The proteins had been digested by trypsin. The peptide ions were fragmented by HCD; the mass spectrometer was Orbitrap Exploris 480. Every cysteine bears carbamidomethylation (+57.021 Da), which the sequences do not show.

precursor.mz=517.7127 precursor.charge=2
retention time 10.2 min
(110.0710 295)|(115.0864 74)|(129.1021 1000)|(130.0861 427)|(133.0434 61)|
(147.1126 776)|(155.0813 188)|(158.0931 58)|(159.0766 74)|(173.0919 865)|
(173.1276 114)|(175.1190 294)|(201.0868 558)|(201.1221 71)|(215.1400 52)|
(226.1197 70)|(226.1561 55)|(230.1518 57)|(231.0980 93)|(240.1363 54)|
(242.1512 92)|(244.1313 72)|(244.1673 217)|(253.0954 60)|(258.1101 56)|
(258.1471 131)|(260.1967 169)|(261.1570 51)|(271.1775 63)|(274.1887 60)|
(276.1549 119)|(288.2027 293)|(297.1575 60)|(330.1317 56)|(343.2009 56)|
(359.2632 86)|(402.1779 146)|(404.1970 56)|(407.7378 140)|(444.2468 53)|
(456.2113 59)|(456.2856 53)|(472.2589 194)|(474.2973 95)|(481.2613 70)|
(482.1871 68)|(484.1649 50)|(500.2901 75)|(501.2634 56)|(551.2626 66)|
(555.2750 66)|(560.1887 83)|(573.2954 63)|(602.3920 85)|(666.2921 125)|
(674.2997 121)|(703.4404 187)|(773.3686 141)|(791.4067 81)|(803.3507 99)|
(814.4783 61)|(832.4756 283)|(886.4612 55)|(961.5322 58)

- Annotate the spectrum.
  immonium H 110.0710 | y1-H2O 129.1021 | y1-NH3 130.0861 | immonium C(cam) 133.0434 | y1 147.1126 | y2-H2O 226.1561 | y2 244.1673 | y6++ 402.1779 | y3 404.1970 | y7++ 482.1871 | b4 484.1649 | y4 551.2626 | int. CHDF 560.1887 | y5 666.2921 | y6 803.3507

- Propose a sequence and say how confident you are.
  {"ACHDFCPK": "99%"}

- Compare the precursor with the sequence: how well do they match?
  m/z calculated: 517.7128. Resulting error: -0.1 ppm.